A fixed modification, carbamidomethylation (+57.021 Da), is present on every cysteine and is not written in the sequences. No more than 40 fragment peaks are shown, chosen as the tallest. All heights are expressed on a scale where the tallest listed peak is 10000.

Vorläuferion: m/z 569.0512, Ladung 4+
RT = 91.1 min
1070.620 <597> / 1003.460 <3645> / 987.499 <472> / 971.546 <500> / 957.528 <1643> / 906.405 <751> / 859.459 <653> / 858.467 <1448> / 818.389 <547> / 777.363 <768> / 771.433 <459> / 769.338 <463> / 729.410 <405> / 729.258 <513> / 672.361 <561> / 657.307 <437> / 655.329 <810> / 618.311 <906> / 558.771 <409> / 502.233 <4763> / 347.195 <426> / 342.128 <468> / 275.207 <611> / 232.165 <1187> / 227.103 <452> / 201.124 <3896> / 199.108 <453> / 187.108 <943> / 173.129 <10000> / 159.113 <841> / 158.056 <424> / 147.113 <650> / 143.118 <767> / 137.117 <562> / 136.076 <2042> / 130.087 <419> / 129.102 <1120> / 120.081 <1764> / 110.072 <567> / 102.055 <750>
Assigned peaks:
| m/z | ion |
|---|---|
| 147.113 | y(1) +K |
| 275.207 | y(2) +K |
| 777.363 | y(6) |
| 906.405 | y(7) +E |
| 1003.460 | y(8) +P |
| 502.233 | y(8) 2+ |
| 558.771 | y(9) 2+ +L |
| 201.124 | b(2) +SL |
| 129.102 | y(1)-H2O |
| 130.087 | y(1)-NH3 |
| 173.129 | a(2) |
| 159.113 | int SV-CO |
| 187.108 | int SV |
| 199.108 | int PE-CO |
| 227.103 | int PE |
| 342.128 | int PED |
| 729.258 | int PEDEEE |
| 102.055 | immonium E |
Shortlist: {"SLLSVTKEGLELPEDEEEKK": "fairly confident"}
Elemental formula: C98H165N23O38
Precursor error: +3.1 ppm
Cleavages seen: 7 of 19
Protein's organism: Homo sapiens

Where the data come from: The biological material was derived from Homo sapiens. Sample details: material: formalin-fixed paraffin-embedded tumor tissue; clinical group: diffuse large B-cell lymphoma; mixed: patient tumor and super-SILAC cell line standard; extract: tryptic peptides, strong anion exchange fractionation. Proteins were subjected to digestion with trypsin. The fragmentation method was HCD.